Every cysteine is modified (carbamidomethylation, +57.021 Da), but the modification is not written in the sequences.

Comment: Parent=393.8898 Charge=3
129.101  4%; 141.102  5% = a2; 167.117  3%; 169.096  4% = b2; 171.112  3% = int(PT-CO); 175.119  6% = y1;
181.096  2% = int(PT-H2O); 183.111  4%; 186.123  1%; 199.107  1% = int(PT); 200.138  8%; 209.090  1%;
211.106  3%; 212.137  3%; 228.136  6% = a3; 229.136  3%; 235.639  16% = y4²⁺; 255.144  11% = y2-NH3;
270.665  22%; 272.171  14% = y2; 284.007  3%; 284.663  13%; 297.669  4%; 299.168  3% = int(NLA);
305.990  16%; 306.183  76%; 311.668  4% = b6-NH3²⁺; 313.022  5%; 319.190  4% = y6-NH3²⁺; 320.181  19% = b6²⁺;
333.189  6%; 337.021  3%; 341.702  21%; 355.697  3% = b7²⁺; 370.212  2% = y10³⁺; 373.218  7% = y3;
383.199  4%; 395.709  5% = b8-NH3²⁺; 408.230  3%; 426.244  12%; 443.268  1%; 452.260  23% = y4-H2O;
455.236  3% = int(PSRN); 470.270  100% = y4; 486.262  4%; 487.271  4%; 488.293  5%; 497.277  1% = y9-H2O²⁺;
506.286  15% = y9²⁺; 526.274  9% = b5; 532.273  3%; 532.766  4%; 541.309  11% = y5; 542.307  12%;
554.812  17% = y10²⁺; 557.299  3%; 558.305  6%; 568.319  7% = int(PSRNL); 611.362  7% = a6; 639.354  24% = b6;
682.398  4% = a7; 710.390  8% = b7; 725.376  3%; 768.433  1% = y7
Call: APSRNLAPTPR (confidence 0.99)
Modifications: none; Chemical formula: C50H86N18O15; Monoisotopic mass: 1178.6520 Da; Share of listed intensity explained: 57%; From protein: Interferon regulatory factor 2-binding protein 1 (IRF2BP1, Q8IU81); Residues: 369-379; Taxon: Homo sapiens; Measured neutral mass: 1178.648 Da; Order taken from the database: S3-R4

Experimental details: Sample source (organism): Homo sapiens. Enzymatic digestion was performed using trypsin. Ion dissociation was performed by HCD.